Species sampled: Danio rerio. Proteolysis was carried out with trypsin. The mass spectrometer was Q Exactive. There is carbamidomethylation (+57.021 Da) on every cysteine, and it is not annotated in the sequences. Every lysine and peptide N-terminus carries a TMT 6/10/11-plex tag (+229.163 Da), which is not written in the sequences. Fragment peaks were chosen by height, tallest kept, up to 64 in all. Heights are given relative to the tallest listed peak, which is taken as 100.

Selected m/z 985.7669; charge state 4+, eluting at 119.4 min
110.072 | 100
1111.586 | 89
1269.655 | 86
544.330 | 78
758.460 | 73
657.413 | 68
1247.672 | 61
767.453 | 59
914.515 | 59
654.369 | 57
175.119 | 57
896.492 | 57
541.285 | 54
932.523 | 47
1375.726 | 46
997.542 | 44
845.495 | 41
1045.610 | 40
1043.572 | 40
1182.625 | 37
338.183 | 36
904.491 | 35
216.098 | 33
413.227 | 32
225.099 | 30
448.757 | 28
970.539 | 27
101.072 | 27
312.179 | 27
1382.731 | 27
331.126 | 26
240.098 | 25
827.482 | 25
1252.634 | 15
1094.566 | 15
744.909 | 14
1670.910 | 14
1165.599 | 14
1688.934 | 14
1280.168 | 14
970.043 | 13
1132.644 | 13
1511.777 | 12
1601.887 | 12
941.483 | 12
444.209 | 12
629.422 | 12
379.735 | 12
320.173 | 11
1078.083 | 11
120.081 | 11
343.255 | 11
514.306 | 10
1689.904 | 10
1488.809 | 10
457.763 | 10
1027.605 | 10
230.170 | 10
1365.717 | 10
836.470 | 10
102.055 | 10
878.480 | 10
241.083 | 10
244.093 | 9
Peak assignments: y1 = 175.119, y2 = 312.179, y3 = 413.227, y4 = 541.285, y5 = 654.369, y6 = 767.453, y7 = 896.492, y7 2+ = 448.757, y8 = 997.542, y9 = 1111.586, y10 = 1182.625, y11 = 1269.655, y12 = 1382.731, y13 = 1511.777, b1 = 343.255, b3 = 544.330, b4 = 657.413, b5 = 758.460, b6 = 845.495, b7 = 932.523, b8 = 1045.610, b9 = 1132.644, b10 = 1247.672, b11 = 1375.726, b12 = 1488.809, b13 = 1601.887, b14 = 1688.934, b16 2+ = 970.043, b17 2+ = 1043.572, y7-H2O = 878.480, y9-NH3 = 1094.566, y10-NH3 = 1165.599, y11-NH3 = 1252.634, y12-NH3 = 1365.717, b6-H2O = 827.482, b7-H2O = 914.515, b8-H2O = 1027.605, b14-H2O = 1670.910, b15-H2O 2+ = 904.491, b18-H2O 2+ = 1078.083, a4 = 629.422, internal SQ = 216.098, internal SH = 225.099, internal DQ = 244.093, internal ISH-H2O = 320.173, internal SDQ = 331.126, internal ISH = 338.183, internal LSDQ = 444.209, immonium Q = 101.072, immonium E = 102.055, immonium H = 110.072, immonium F = 120.081, tag ion = 230.170, b16 2+ iso1 = 970.539
Rank 1: LSNLTSSLSDQIISHLFSQQELSANTELIQTHR
Conf.: very strong
Modifications: only the fixed ones; Formula: C167[13C]4H280N47[15N]O58; Calculated monoisotopic mass: 3939.0541 Da; Precursor mass error: -3.9 ppm; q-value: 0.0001; Protein: Protein NDRG2 (ndrg2, Q5PR98); Taxon: Danio rerio; Order not shown by the fragments: S2-N3, H15-L16, S18-Q20